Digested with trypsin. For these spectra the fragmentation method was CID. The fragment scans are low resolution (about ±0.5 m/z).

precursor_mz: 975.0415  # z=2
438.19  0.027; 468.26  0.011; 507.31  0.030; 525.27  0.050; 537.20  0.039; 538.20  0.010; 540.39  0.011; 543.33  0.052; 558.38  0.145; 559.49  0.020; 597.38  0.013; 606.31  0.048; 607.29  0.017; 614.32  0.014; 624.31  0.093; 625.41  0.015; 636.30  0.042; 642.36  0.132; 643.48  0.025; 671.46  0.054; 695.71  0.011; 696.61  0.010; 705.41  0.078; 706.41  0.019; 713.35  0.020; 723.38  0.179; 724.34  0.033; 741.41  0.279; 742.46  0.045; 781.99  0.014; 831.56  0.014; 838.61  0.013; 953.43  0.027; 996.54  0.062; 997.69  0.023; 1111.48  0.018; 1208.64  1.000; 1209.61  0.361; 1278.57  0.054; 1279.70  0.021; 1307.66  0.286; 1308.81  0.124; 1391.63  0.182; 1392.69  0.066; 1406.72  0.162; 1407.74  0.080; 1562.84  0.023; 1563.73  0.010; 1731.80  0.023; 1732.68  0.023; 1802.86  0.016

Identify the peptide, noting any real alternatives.
SSLVGVVVPDPEVLPGWAK (very high, 99%)

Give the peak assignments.
1208.64 y(11), 1209.61 y(11) M+1, 1307.66 y(12), 741.41 b(8), 1391.63 b(14), 723.38 b(8)-H2O, 1406.72 y(13), 558.38 y(5), 642.36 b(7), 1308.81 y(12) M+1, 624.31 b(7)-H2O, 1407.74 y(13) M+1, 1392.69 b(14) M+1, 996.54 y(9), 671.46 y(6), 1278.57 b(13), 543.33 b(6), 525.27 b(6)-H2O, 742.46 b(8) M+1, 724.34 b(8)-H2O M+1, 953.43 b(10), 643.48 b(7) M+1, 997.69 y(9) M+1, 1562.84 y(15), 1731.80 b(17), 1732.68 b(17) M+1, 1279.70 b(13) M+1, 713.35 a(8), 559.49 y(5) M+1, 1802.86 b(18), 625.41 b(7)-H2O M+1, 1563.73 y(15) M+1

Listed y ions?
y5, y6, y9, y11, y12, y13 and y15.

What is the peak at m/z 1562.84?
m/z 1562.84, ion y(15), the last 15 residues (GVVVPDPEVLPGWAK), charge 1+.

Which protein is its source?
Long-chain-fatty-acid--CoA ligase (CGI_10007209, K1PUL2), residues 689 to 707 (shared; other genes: 8).